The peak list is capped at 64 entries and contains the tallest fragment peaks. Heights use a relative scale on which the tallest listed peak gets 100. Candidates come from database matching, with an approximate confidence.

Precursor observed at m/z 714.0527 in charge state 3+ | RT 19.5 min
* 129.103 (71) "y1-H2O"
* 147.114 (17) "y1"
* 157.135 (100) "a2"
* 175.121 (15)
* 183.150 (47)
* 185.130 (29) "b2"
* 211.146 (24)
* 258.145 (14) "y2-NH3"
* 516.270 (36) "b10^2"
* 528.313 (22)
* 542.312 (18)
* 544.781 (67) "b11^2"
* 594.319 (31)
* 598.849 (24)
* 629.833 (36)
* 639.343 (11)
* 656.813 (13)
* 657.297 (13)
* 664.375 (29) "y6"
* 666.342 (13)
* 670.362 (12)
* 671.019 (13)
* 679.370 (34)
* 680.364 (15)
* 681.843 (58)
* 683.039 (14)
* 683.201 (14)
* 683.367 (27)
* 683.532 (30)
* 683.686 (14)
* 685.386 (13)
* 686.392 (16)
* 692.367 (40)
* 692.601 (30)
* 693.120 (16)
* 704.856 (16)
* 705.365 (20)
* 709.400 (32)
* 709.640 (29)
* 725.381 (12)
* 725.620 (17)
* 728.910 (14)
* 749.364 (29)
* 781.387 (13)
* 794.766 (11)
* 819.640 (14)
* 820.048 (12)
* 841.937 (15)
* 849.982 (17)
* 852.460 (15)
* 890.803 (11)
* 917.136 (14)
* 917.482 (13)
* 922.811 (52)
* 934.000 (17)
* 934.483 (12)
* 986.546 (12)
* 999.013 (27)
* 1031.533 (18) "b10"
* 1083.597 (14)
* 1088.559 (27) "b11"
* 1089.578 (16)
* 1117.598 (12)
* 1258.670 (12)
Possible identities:
1) AIFGADRVNSGQIFFGGKQK (90%)
PTMs: none
Intensity explained: 27%
Cleavages seen: 5 of 19
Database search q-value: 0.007
Protein: ABC transporter (DEACI_2056, A0A8S0X561)
Residues: 301-320
Taxon: Acididesulfobacillus acetoxydans
Precursor neutral mass: 2139.136 Da

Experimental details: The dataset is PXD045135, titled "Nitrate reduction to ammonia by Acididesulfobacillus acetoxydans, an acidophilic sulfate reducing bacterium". The biological source of the sample is Acididesulfobacillus acetoxydans. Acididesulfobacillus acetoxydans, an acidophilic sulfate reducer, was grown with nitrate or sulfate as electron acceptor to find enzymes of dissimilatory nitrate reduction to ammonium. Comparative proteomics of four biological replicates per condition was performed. Recorded for this sample: strain: DSM 29876; material: cells; medium: anoxic basal medium with glycerol and yeast extract; time: mid-exponential phase; treatment: sulfate as electron acceptor (20 mM sulfate). Peptides were generated by digestion with trypsin. Precursors were fragmented using HCD; instrument: Orbitrap Exploris 480.